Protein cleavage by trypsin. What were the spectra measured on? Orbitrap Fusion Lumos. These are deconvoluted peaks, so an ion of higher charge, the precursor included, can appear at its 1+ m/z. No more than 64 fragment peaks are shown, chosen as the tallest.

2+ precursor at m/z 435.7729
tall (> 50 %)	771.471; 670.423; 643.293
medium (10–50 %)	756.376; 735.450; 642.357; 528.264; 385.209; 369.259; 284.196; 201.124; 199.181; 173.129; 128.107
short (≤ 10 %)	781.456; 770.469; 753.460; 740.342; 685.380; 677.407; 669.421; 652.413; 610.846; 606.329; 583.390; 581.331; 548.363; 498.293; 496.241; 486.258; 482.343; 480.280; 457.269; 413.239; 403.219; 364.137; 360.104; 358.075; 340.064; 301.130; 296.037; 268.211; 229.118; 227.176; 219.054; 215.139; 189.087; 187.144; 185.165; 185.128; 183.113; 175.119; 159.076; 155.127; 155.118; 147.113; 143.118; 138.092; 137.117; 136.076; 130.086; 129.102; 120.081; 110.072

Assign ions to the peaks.
155.127 -> y1, 268.211 -> y2, 369.259 -> y3, 482.343 -> y4, 583.390 -> y5, 670.423 -> y6, 771.471 -> y7, 201.124 -> b2, 137.117 -> y1-H2O, 652.413 -> y6-H2O, 753.460 -> y7-H2O, 183.113 -> b2-H2O, 173.129 -> a2, 187.144 -> internal TL-CO, 189.087 -> internal TS, 215.139 -> internal TL, 403.219 -> internal TSTL

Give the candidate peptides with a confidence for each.
1. VTSTLTIK[+8.0142] - firm, 99%

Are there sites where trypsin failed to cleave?
No missed cleavages.

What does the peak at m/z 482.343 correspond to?
m/z 482.343 is identified as y4, representing the last 4 residues (LTIK), charge 1+.